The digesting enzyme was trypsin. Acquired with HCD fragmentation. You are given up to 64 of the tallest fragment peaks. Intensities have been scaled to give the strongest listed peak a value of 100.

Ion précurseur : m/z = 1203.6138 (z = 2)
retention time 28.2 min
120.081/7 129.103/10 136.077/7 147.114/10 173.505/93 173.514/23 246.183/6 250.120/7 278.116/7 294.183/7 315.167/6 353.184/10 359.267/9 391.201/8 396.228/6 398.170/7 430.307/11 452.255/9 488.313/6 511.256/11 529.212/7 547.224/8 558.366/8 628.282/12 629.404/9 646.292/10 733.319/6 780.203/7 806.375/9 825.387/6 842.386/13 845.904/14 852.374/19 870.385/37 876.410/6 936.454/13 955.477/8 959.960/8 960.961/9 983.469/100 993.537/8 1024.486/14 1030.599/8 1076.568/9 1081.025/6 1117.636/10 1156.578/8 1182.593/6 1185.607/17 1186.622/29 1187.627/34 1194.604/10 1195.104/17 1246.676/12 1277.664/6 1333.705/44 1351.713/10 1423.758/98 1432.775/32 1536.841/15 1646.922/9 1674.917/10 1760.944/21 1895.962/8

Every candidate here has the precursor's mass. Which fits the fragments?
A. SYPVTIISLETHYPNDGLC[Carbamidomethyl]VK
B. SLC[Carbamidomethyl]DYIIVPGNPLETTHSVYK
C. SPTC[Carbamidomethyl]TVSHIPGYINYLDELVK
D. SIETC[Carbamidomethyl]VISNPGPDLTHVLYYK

C - SPTC[Carbamidomethyl]TVSHIPGYINYLDELVK. Matched b and y fragment ions: 3 for A, 1 for B, 17 for C and 1 for D.

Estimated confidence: confident, 98%
Annotation: y1-H2O = 129.103, immonium Y = 136.077, y1 = 147.114, y2 = 246.183, NY-CO internal = 250.120, NY internal = 278.116, y3 = 359.267, YIN internal = 391.201, y4 = 488.313, b5-H2O = 529.212, b5 = 547.224, b6-H2O = 628.282, b6 = 646.292, b7 = 733.319, a8 = 842.386, b15++ = 845.904, b8-H2O = 852.374, b8 = 870.385, a9 = 955.477, b17++ = 959.960, b9 = 983.469, y8 = 993.537, b18++ = 1024.486, b19++ = 1081.025, precursor-H2O++ = 1194.604, precursor-NH3++ = 1195.104, y12 = 1423.758, y13 = 1536.841, y15 = 1760.944